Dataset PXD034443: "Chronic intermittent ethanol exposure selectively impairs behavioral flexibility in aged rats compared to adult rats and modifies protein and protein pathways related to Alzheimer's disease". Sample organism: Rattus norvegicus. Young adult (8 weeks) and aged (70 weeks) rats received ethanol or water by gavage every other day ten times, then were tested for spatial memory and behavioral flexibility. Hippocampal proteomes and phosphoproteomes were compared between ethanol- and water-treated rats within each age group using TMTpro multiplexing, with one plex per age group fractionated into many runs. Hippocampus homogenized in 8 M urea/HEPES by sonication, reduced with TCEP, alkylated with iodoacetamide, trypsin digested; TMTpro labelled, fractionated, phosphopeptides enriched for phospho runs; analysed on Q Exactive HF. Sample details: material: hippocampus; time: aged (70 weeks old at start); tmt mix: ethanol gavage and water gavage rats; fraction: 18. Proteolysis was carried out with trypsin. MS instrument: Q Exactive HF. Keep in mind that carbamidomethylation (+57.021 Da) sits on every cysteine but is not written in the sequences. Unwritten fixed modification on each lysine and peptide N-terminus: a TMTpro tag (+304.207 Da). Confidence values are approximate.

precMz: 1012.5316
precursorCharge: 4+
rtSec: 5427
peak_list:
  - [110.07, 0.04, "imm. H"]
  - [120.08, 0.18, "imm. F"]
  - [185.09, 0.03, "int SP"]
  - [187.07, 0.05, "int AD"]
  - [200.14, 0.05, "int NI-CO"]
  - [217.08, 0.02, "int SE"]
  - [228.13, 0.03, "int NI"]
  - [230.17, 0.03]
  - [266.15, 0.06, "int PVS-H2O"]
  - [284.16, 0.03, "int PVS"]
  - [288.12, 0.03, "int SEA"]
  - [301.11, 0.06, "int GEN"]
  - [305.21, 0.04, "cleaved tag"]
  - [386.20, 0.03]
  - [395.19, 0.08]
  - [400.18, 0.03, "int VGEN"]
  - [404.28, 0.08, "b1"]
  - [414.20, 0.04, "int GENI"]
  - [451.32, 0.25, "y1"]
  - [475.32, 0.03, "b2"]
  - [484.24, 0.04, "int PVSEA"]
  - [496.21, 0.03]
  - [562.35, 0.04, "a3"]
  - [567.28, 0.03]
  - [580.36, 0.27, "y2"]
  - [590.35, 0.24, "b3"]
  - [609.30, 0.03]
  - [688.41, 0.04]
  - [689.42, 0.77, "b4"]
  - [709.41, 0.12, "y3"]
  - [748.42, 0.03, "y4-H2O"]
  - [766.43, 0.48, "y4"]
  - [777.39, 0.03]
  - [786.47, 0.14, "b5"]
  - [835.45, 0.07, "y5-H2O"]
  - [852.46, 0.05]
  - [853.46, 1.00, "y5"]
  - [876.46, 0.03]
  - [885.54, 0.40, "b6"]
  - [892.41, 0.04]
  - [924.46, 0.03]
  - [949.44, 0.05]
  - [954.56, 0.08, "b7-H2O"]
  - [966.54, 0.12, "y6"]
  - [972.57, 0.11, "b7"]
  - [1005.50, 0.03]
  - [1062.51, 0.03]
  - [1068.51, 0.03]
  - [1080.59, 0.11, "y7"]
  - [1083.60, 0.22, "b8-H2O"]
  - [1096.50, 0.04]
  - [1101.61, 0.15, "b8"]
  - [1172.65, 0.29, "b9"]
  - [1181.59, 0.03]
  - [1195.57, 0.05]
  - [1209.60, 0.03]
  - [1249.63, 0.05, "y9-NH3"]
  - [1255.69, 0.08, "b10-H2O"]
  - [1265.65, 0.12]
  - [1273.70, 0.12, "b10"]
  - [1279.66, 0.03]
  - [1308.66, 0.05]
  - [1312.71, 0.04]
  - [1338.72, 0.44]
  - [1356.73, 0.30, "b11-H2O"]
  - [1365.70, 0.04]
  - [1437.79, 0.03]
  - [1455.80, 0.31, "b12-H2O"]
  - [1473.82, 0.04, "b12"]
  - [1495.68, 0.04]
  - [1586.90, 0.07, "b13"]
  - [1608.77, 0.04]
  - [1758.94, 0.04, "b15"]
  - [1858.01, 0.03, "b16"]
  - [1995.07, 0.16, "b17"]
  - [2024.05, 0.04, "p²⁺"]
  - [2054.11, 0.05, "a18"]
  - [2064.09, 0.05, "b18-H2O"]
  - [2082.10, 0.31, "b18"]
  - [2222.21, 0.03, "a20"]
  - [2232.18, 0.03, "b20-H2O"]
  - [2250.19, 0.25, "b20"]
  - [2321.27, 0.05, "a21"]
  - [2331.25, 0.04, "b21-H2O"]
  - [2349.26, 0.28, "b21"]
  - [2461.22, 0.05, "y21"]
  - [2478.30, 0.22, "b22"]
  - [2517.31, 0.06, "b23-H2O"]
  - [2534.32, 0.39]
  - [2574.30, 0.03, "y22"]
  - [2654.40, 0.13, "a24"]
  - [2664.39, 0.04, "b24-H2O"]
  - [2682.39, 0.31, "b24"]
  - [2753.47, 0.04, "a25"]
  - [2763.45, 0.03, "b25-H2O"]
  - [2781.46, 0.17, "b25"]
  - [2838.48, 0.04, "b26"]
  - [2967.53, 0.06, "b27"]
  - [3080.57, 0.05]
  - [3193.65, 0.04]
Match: VADVPVSEATTVLGDVHSPAVEGFVGENISGEEK
P(correct): 99%
Alternative assignments: none in contention
Mods: only the fixed ones | Formula: C165[13C]14H286N40[15N]4O61 | Theoretical neutral mass: 4046.0981 Da | Precursor error: -0.2 ppm | Cleavages seen: 29 of 33 | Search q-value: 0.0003 | Source protein: Microtubule-associated protein 2 (Map2, P15146) | Protein positions: 380-413 | Measured neutral mass: 4046.097 Da | Residues whose order the peaks leave open: T11-V12, G14-D15, P19-A20, G23-F24